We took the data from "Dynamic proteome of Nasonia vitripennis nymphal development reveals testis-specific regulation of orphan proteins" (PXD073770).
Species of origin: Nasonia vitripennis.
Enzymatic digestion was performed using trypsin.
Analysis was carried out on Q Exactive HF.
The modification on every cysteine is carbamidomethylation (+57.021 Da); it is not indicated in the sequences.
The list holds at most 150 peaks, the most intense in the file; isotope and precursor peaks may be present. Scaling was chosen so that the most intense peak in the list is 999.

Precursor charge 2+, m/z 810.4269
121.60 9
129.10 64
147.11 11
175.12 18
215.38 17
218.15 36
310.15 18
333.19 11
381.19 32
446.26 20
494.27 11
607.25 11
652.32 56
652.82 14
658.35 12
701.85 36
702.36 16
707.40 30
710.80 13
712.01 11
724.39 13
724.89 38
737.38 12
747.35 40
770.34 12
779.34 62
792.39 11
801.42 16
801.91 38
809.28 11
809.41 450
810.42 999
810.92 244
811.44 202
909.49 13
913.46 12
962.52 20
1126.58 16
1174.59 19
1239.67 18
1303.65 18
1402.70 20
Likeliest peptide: ATHALGRPGTPDEVAK (prob. 99%)
Modified residues: none
Chemical formula: C69H114N22O23
Calculated mass: 1618.8427 Da
Error: -2.1 ppm
Matched intensity: 20%
Protein: Ketoreductase domain-containing protein (A0A7M7LJY3)
Location: 208-223
Neutral mass: 1618.839 Da
Fragment assignments: [(129.10, "y(1)-H2O+"), (147.11, "y(1)+"), (218.15, "y(2)+"), (310.15, "b(3)+"), (381.19, "b(4)+"), (446.26, "y(4)+"), (494.27, "b(5)+"), (652.32, "b(13)++"), (652.82, "b(13)++ 13C"), (658.35, "y(6)+"), (701.85, "b(14)++"), (702.36, "b(14)++ 13C"), (707.40, "b(7)+"), (724.39, "y(14)++"), (737.38, "b(15)++"), (801.42, "precursor-H2O++"), (801.91, "precursor-NH3++"), (913.46, "y(9)+"), (962.52, "b(10)+"), (1126.58, "y(11)+"), (1174.59, "b(12)+"), (1239.67, "y(12)+"), (1303.65, "b(13)+"), (1402.70, "b(14)+")]